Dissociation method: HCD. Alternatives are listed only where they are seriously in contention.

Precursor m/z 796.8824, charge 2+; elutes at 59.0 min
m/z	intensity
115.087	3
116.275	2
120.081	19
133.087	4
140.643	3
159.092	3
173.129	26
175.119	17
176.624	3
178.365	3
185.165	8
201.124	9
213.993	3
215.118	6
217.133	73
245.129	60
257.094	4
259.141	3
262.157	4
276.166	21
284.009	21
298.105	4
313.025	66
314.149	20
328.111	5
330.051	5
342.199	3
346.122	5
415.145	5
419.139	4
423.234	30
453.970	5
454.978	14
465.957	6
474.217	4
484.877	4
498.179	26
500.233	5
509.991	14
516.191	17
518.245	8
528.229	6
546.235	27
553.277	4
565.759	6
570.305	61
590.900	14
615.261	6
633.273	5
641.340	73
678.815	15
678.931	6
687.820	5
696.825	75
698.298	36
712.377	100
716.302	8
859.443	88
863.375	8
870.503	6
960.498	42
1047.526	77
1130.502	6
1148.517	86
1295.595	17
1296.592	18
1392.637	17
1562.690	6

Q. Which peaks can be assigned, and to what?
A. 175.119 y1; 276.166 y2; 423.234 y3; 570.305 y4; 641.340 y5; 712.377 y6; 859.443 y7; 960.498 y8; 1047.526 y9; 546.235 b4; 633.273 b5; 259.141 y2-NH3; 553.277 y4-NH3; 528.229 b4-H2O; 615.261 b5-H2O; 716.302 b6-H2O; 863.375 b7-H2O; 518.245 a4; 217.133 int. PF-CO; 245.129 int. PF; 120.081 immonium F

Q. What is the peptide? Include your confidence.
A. (ac)-VPFC(cam)STFAAFFTR [99%]

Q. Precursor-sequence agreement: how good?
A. Referenced to the computed m/z of 796.8819, the error is +0.6 ppm.

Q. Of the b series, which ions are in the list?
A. b4 and b5.

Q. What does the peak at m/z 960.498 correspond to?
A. The m/z 960.498 peak is y8, meaning the last 8 residues (TFAAFFTR), charge 1+.

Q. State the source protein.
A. Transketolase (TKT, P29401), residues 383 to 395.